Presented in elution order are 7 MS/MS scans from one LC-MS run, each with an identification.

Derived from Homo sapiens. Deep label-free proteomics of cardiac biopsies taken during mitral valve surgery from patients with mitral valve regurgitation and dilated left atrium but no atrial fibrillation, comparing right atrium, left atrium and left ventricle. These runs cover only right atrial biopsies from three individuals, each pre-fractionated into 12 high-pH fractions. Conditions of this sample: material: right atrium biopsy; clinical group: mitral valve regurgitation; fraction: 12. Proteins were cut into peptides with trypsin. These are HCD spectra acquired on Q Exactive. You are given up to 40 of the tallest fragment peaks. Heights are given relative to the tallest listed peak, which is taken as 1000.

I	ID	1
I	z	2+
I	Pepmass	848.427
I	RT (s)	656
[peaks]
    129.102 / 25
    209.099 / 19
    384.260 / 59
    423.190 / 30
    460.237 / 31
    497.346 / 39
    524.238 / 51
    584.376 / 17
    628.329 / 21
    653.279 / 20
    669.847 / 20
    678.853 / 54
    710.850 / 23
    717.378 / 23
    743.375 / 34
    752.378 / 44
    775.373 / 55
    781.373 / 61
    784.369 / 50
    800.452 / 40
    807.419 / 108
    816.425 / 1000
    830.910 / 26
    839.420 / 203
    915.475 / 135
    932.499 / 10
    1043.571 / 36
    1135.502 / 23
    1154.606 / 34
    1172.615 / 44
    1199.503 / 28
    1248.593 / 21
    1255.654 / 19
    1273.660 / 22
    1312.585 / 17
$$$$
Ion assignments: 129.10 = y1-18, 384.26 = b4, 423.19 = y3, 460.24 = y4-64, 497.35 = b5, 524.24 = y4, 584.38 = b6, 628.33 = b12-18^2, 653.28 = y5, 710.85 = b13^2, 717.38 = y6-64, 775.37 = b14^2, 781.37 = y6, 800.45 = b8, 816.43 = precursor-64^2, 839.42 = precursor-18^2, 915.48 = b9, 1043.57 = b10, 1135.50 = y10-64, 1154.61 = b11-18, 1172.62 = b11, 1199.50 = y10, 1248.59 = y11-64, 1255.65 = b12-18, 1273.66 = b12, 1312.59 = y11
Peptide: LGGK(+28.03)LSSEDKETM(+15.99)EK (good, 85%)
PTMs: dimethylation on K4 and oxidation on M13; Formula: C70H122N18O28S; Protein: Endoplasmic reticulum chaperone BiP (HSPA5, P11021); Protein's organism: Homo sapiens

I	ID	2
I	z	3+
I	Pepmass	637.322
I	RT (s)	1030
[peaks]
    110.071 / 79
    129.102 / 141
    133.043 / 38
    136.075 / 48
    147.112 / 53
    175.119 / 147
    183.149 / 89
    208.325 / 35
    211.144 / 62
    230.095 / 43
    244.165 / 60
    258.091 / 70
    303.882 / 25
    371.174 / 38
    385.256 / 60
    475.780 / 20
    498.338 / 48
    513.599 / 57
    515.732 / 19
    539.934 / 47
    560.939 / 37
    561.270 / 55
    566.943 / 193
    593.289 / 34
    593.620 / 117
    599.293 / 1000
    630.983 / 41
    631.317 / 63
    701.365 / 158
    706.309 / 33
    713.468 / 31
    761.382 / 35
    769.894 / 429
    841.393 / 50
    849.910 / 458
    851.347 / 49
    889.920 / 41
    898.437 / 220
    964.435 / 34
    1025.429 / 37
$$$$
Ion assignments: 110.07 = imm(H), 133.04 = imm(C(cam)), 175.12 = y1, 183.15 = a2, 211.14 = b2, 230.10 = internal PC(+57.02)-28, 258.09 = internal PC(+57.02), 371.17 = b3, 385.26 = y3, 498.34 = y4, 513.60 = y12^3, 566.94 = y13^3, 599.29 = y14^3, 630.98 = precursor-18^3, 631.32 = precursor-17^3, 701.37 = y11^2, 706.31 = b11^2, 713.47 = y6, 761.38 = y12-17^2, 769.89 = y12^2, 841.39 = y13-17^2, 849.91 = y13^2, 889.92 = y14-17^2, 898.44 = y14^2
Peptide: LPC(+57.02)HENREC(+57.02)SKLPLR as its M+1 isotope (firm, 99%)
PTMs: carbamidomethylation on C3 and carbamidomethylation on C9; Formula: C79H133N27O24S2; Protein: Isoform C of Fibulin-1 (FBLN1, P23142-4); Protein's organism: Homo sapiens

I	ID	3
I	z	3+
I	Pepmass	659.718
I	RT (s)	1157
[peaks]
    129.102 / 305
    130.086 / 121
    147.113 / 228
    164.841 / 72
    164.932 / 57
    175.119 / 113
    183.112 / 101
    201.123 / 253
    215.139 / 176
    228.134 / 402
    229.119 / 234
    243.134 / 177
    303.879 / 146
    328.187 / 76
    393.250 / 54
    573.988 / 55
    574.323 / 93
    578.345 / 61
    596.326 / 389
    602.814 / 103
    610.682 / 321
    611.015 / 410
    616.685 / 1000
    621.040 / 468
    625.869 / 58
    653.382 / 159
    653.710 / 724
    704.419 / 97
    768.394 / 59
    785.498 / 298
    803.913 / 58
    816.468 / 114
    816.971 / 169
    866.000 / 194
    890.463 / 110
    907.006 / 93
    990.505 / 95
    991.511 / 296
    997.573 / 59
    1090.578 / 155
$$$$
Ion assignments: 129.10 = y1-18, 130.09 = y1-17, 147.11 = y1, 201.12 = a2, 229.12 = b2, 328.19 = b3, 393.25 = y7^2, 596.33 = b10^2, 621.04 = y16^3, 625.87 = y11^2, 653.38 = precursor-18^3, 653.71 = precursor-17^3, 785.50 = y7, 816.47 = y14-17^2, 816.97 = y14-17^2 M+1, 866.00 = y15-17^2, 907.01 = b16-17^2, 997.57 = y9
Peptide: DLVIERPRPDSRPAVKK as its M+1 isotope (good, 90%)
PTMs: none; Formula: C86H150N28O25; Protein: Protein PRRC2C (PRRC2C, Q9Y520); Protein's organism: Homo sapiens

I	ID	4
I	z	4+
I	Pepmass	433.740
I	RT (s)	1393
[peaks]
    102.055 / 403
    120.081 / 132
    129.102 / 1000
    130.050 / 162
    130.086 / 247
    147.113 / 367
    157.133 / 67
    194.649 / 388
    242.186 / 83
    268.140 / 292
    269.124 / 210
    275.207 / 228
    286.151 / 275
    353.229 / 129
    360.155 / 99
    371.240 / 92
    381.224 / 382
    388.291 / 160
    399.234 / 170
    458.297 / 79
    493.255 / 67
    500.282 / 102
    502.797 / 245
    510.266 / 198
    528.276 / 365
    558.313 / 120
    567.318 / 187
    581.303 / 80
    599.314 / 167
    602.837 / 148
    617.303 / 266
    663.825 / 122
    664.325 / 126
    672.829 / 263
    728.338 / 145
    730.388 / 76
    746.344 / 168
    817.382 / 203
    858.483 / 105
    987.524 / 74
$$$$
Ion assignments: 102.06 = a1, 120.08 = imm(F), 129.10 = y1-18, 130.09 = y1-17, 147.11 = y1, 194.65 = y3^2, 242.19 = internal LK, 268.14 = b2-18, 269.12 = b2-17, 275.21 = y2, 286.15 = b2, 360.16 = internal PFD, 371.24 = a3, 381.22 = b3-18, 388.29 = y3, 399.23 = b3, 493.26 = b8^2, 500.28 = a4, 502.80 = y8^2, 510.27 = b4-18, 528.28 = b4, 558.31 = y9-18^2, 567.32 = y9^2, 581.30 = b5-18, 599.31 = b5, 602.84 = y10^2, 663.83 = b11-18^2, 664.33 = b11-18^2 M+1, 672.83 = b11^2
Peptide: ERLEAQ(+0.98)TRPFDLKK (firm, 99%)
PTMs: deamidation on Q6; Formula: C76H126N22O24; Protein: Myosin-7 (MYH7, P12883); Protein's organism: Homo sapiens

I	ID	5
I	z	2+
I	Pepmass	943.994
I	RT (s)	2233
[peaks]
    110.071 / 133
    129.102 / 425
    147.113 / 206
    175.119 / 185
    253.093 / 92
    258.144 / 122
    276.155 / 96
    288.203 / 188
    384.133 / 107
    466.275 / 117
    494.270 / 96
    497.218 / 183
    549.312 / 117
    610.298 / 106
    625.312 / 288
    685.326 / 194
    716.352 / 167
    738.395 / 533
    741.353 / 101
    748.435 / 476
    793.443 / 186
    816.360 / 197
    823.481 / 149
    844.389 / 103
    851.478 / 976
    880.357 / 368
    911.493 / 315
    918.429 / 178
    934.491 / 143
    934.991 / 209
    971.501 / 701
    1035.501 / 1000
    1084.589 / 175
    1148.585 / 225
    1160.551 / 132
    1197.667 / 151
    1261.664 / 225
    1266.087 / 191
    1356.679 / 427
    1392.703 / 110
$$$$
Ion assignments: 110.07 = imm(H), 129.10 = y1-18, 147.11 = y1, 253.09 = internal DH, 258.14 = y2-18, 276.16 = y2, 384.13 = internal DHM, 466.28 = a4, 494.27 = b4, 497.22 = internal DHML, 625.31 = b5, 738.40 = b6, 823.48 = a7, 851.48 = b7, 911.49 = precursor-64^2, 934.49 = precursor-18^2, 934.99 = precursor-18^2 M+1, 971.50 = y9-64, 1035.50 = y9, 1084.59 = y10-64, 1148.59 = y10, 1197.67 = y11-64, 1261.66 = y11, 1392.70 = y12
Peptide: LKDHMLIPVSM(+15.99)SELEK as its M+1 isotope (good, 90%)
PTMs: oxidation on M11; Formula: C82H140N20O26S2; Protein: N(G),N(G)-dimethylarginine dimethylaminohydrolase 1 (DDAH1, O94760); Protein's organism: Homo sapiens

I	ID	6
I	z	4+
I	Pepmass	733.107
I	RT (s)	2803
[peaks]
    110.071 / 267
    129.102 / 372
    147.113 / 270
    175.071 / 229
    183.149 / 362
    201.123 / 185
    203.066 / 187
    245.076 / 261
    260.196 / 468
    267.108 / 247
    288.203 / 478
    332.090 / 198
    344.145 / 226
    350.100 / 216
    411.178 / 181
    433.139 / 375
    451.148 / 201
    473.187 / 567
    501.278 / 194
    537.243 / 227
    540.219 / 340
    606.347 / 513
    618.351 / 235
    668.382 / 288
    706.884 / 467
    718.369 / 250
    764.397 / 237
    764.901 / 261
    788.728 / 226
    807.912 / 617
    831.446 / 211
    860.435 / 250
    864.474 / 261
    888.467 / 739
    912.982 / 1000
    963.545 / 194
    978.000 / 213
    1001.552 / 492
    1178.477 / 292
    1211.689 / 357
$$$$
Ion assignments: 110.07 = imm(H), 129.10 = y1-18, 147.11 = y1, 175.07 = a2, 201.12 = internal IS, 203.07 = b2, 267.11 = internal HE, 332.09 = b3-18, 350.10 = b3, 411.18 = internal SWH, 433.14 = b4-18, 451.15 = b4, 501.28 = y8^2, 540.22 = internal SWHE, 606.35 = y10^2, 668.38 = y5, 706.88 = y13^2, 764.40 = y14^2, 764.90 = y14^2 M+1, 788.73 = y21^3, 807.91 = y15^2, 831.45 = y6, 888.47 = y7, 912.98 = y17^2, 1001.55 = y8, 1211.69 = y10
Peptide: DSM(+15.99)TISWHEPLSDGGSPILGYHVERK as its M+2 isotope (firm, 99%)
PTMs: oxidation on M3; Formula: C128H195N35O42S; Protein: Titin (TTN, Q8WZ42); Protein's organism: Homo sapiens

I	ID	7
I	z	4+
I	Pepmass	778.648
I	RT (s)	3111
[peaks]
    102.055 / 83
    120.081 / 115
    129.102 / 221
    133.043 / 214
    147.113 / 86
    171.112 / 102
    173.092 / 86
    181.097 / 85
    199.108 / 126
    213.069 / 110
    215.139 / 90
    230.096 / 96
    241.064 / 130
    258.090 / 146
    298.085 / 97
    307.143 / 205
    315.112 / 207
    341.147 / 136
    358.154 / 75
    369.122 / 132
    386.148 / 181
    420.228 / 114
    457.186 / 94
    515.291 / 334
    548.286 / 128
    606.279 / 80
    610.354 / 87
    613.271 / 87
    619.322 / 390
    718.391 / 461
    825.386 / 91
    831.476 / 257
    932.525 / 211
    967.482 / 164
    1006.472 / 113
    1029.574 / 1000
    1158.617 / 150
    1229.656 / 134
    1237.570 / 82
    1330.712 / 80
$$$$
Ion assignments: 102.06 = imm(E), 129.10 = y1-18, 133.04 = a1, 147.11 = y1, 171.11 = internal LG, 173.09 = internal TA, 181.10 = internal PT-18, 199.11 = internal PT, 215.14 = internal LT, 230.10 = a2, 258.09 = b2, 307.14 = y2, 315.11 = b3, 358.15 = a4, 386.15 = b4, 420.23 = y3, 457.19 = b5, 515.29 = y9^2, 548.29 = y4, 610.35 = internal PTIVAQ, 613.27 = b7, 619.32 = y5, 718.39 = y6, 825.39 = b16-18^2, 831.48 = y7, 932.53 = y8, 1029.57 = y9, 1158.62 = y10, 1229.66 = y11, 1330.71 = y12
Peptide: C(+57.02)PGAAGVLGPHTEYKELTAEPTIVAQLC(+57.02)K as its M+1 isotope (firm, 99%)
PTMs: carbamidomethylation on C1 and carbamidomethylation on C28; Formula: C136H220N36O43S2; Protein: Thiamine-triphosphatase (THTPA, Q9BU02); Protein's organism: Homo sapiens